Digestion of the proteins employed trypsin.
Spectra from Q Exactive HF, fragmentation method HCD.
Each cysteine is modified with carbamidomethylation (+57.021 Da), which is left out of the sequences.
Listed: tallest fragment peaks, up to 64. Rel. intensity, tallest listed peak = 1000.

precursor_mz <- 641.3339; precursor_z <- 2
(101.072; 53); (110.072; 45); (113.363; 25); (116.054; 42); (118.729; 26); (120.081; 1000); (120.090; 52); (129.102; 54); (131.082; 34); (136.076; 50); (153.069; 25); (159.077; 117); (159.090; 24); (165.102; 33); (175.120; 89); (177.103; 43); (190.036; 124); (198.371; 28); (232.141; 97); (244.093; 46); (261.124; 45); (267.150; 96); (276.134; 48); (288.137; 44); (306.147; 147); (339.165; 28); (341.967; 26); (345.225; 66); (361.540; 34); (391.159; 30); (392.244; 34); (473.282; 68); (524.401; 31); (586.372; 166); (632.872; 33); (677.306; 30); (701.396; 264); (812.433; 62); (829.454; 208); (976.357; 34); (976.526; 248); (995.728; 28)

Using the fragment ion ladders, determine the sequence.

The neutral mass is 1280.653 Da for the 2+ precursor at m/z 641.3339.

y series, C-terminal end first, starting from the mass of water plus a proton (19.018):
y1 175.120: +156.102 = R
y2 232.141: +57.021 = G
y3 345.225: +113.084 = L/I
y4 473.282: +128.057 = Q
y5 586.372: +113.090 = L/I
y6 701.396: +115.024 = D
y7 829.454: +128.058 = Q
y8 976.526: +147.072 = F
Subtracting the last y ion from MH+: 305.13 = residues left unassigned

The b series is read from the N-terminus and starts from a proton (1.007):
b2 159.077: +158.070 = a gap consistent with A + S, or G + T
b3 306.147: +147.070 = F

Putting the steps together: <158.070>FFQDLQLGR. This is not a full sequence. Mass does not tell L from I, so L stands for either.

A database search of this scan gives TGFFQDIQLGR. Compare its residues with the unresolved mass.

The gap of 158.070 is TG, calculated 158.069.
Peptide mass: 1280.651 Da (calculated).

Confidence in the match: 99%
Annotated peaks: {"imm. Q": 101.072, "imm. F": 120.081, "a2": 131.082, "b2": 159.077, "y1": 175.120, "y2": 232.141, "QD internal": 244.093, "FQ internal": 276.134, "b3-H2O": 288.137, "b3": 306.147, "y3": 345.225, "FQD internal": 391.159, "y4": 473.282, "y5": 586.372, "y6": 701.396, "y7-NH3": 812.433, "y7": 829.454, "y8": 976.526}